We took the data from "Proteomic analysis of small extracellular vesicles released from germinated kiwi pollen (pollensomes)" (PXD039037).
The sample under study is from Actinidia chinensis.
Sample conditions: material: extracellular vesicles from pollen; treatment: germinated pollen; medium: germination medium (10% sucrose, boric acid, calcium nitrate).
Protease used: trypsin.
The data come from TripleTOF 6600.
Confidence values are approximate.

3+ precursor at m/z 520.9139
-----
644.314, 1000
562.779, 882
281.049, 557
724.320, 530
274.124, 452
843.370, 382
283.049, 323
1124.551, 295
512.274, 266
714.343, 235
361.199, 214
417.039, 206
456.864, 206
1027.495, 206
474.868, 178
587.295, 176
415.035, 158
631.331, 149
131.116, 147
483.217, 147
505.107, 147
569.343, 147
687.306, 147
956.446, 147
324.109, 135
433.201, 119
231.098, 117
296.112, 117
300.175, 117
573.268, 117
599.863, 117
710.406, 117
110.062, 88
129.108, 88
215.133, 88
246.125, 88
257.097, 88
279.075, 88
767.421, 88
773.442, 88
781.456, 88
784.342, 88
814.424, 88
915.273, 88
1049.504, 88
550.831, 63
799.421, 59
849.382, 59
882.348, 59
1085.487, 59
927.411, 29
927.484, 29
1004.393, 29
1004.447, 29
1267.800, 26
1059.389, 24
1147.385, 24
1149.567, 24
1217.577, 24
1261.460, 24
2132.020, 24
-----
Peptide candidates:
1. IC(cam)YPAIESHEWR, probability 0.99
Modifications: carbamidomethylation on C2; Share of listed intensity explained: 46%; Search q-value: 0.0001; Source protein: Alkaline/neutral invertase (CEY00_Acc11463, A0A2R6R2D4); Residues: 422-433; Taxon: Actinidia chinensis; Measured neutral mass: 1559.720 Da; Residues whose order the peaks leave open: S8-E10, W11-R12
Peaks accounted for:
* 246.13 = a2
* 274.12 = b2
* 361.20 = y2
* 483.22 = y11^3
* 562.78 = y9^2
* 644.31 = y10^2
* 714.34 = y5
* 724.32 = y11^2
* 843.37 = y6
* 956.45 = y7
* 1027.50 = y8
* 1124.55 = y9